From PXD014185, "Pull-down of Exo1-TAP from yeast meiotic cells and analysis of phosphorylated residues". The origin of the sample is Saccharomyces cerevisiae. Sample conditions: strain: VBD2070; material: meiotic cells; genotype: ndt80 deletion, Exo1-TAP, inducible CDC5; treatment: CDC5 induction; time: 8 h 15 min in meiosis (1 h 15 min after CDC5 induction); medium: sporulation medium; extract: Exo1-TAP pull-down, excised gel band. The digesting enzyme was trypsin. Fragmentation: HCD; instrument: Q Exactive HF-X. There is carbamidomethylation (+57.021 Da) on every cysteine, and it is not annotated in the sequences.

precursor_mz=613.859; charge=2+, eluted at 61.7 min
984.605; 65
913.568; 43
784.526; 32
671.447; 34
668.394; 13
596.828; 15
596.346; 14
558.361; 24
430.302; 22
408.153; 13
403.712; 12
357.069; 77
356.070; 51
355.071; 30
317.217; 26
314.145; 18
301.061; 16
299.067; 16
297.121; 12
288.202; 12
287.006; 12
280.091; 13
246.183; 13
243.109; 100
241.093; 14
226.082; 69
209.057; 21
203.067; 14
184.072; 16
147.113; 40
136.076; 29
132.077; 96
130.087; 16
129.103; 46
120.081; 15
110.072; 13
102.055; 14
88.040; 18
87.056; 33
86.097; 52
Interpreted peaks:
147.11: y1
246.18: y2
317.22: y3
430.30: y4
558.36: y5
671.45: y6
784.53: y7
913.57: y8
984.61: y9
243.11: b2
314.15: b3
129.10: y1-H2O
130.09: y1-NH3
226.08: b2-NH3
297.12: b3-NH3
87.06: a1
86.10: imm. L/I
102.06: imm. E
First choice: NQAELLQLAVK [confident]
Molecular formula: C54H95N15O17; Monoisotopic mass: 1225.7030 Da; Bond coverage: 9 of 10; Protein match: Nucleoporin NUP192 (NUP192, P47054); Location: 860-870; Protein's organism: Saccharomyces cerevisiae; Precursor neutral mass: 1225.703 Da